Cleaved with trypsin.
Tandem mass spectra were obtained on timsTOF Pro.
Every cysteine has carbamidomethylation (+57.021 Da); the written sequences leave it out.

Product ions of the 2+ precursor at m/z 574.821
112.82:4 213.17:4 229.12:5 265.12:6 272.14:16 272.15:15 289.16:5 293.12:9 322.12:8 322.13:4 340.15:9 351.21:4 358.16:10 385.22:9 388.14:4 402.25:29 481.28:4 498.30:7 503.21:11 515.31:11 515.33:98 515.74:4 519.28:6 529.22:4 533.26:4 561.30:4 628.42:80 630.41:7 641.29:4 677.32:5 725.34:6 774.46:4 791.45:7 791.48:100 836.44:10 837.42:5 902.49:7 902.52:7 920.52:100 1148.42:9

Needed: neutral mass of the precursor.
1147.627 Da, i.e. (m/z − 1.00728) × 2.

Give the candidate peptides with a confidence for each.
EVEYILLNR
Reliability: almost certain, 99%

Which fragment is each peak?
920.52 (y7); 791.48 (y6); 515.33 (y4); 628.42 (y5); 402.25 (y3); 272.14 (y2-NH3); 503.21 (b4-H2O); 358.16 (b3); 385.22 (y3-NH3); 340.15 (b3-H2O); 498.30 (y4-NH3); 902.52 (y7-H2O); 519.28 (int. EYIL); 289.16 (y2); 774.46 (y6-NH3)

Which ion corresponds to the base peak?
The ion at m/z 920.52 is y7, corresponding to the last 7 residues (EYILLNR), charge 1+.